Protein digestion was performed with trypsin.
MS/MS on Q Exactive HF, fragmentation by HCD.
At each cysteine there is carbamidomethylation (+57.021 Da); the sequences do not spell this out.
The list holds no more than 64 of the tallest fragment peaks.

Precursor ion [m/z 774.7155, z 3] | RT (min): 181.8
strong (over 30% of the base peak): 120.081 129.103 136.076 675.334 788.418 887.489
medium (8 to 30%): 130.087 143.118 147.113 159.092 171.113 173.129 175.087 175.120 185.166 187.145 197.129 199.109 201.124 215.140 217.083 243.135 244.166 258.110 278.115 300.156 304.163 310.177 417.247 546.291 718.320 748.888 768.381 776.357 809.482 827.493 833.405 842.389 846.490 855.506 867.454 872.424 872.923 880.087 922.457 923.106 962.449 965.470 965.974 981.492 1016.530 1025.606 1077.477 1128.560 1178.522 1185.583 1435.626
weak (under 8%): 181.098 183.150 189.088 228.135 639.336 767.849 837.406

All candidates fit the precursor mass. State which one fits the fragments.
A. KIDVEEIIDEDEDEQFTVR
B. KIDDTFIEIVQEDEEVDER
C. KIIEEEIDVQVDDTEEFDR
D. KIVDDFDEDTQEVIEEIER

Chosen: D (KIVDDFDEDTQEVIEEIER). b and y ion matches: 1 for A, 3 for B, 1 for C and 15 for D.

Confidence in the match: high
Assigned peaks: {"120.081": "Imm-F", "175.120": "y1", "304.163": "y2", "417.247": "y3", "546.291": "y4", "675.334": "y5", "718.320": "b12^2+", "767.849": "b13^2+", "788.418": "y6", "833.405": "b7", "887.489": "y7", "962.449": "b8", "1016.530": "y8", "1077.477": "b9", "1178.522": "b10", "1435.626": "b12"}
Probably co-isolated: LGEIVTTIPTIGFNVETVEYK (3+), giving y1 147.113, b2 171.113, b3 300.156, y2 310.177, y5 639.336, y6 768.381, b8 827.493, y7 867.454, y8 981.492, y9 1128.560, y10 1185.583